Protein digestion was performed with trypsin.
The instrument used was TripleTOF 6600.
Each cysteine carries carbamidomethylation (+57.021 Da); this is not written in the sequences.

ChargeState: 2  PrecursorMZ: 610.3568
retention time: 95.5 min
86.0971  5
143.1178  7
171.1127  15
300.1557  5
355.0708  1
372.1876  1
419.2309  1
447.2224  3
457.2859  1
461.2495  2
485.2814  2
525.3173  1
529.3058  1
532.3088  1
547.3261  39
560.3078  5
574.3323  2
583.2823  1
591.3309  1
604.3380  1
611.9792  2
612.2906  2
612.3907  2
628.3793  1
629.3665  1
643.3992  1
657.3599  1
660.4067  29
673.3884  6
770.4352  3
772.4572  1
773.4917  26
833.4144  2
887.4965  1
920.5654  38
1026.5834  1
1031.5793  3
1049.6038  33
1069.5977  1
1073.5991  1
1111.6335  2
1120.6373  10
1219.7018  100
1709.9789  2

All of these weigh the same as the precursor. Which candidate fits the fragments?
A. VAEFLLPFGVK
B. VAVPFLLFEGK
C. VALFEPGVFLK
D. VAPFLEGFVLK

Which one? A, VAEFLLPFGVK.

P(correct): 0.99
Identified fragments:
mz,ion
86.0971,L/I immonium
143.1178,a2
171.1127,b2
300.1557,b3
419.2309,a4
447.2224,b4
532.3088,a5
547.3261,y5
560.3078,b5
660.4067,y6
673.3884,b6
770.4352,b7
773.4917,y7
920.5654,y8
1031.5793,y9-H2O
1049.6038,y9
1073.5991,b10
1120.6373,y10
1219.7018,precursor